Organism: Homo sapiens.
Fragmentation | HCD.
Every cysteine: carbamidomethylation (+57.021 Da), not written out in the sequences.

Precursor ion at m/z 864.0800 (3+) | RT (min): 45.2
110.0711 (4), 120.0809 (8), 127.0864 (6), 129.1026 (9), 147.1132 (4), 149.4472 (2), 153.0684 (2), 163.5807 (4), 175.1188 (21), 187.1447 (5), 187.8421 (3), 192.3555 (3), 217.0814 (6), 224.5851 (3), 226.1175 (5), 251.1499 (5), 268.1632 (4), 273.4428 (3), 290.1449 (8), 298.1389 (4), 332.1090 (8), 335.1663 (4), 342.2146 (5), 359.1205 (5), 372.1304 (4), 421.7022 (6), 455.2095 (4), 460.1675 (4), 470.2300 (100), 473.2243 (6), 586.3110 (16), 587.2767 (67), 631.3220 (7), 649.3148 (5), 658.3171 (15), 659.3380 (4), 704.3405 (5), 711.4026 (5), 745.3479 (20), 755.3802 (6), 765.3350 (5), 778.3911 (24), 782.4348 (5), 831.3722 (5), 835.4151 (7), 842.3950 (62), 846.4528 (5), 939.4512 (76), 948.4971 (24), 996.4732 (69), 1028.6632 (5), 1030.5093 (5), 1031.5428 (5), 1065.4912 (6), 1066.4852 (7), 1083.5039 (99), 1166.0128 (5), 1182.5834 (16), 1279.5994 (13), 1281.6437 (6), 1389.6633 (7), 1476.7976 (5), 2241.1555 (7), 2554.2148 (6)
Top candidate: KNVMSAFGLTDDQVSGPPSAPAEDR picked at isotope +1
ID confidence: 0.90
From protein: Protein TFG (TFG, Q92734)
Residues: 179-203
Organism: Homo sapiens
Neutral mass: 2589.218 Da (M+1 peak)
Ion assignments: 175.1188 y1 | 290.1449 y2 | 587.2767 y5 | 658.3171 y6 | 745.3479 y7 | 842.3950 y8 | 421.7022 y8^2 | 939.4512 y9 | 470.2300 y9^2 | 996.4732 y10 | 1083.5039 y11 | 1182.5834 y12 | 342.2146 b3 | 631.3220 b6 | 778.3911 b7 | 835.4151 b8 | 948.4971 b9 | 1279.5994 b12 | 704.3405 b13^2 | 1065.4912 y11-H2O | 1066.4852 y11-NH3 | 226.1175 b2-NH3 | 1031.5428 b10-H2O | 217.0814 int(TD) | 298.1389 int(PAE) | 332.1090 int(TDD) | 359.1205 int(DDQ) | 460.1675 int(TDDQ) | 120.0809 imm F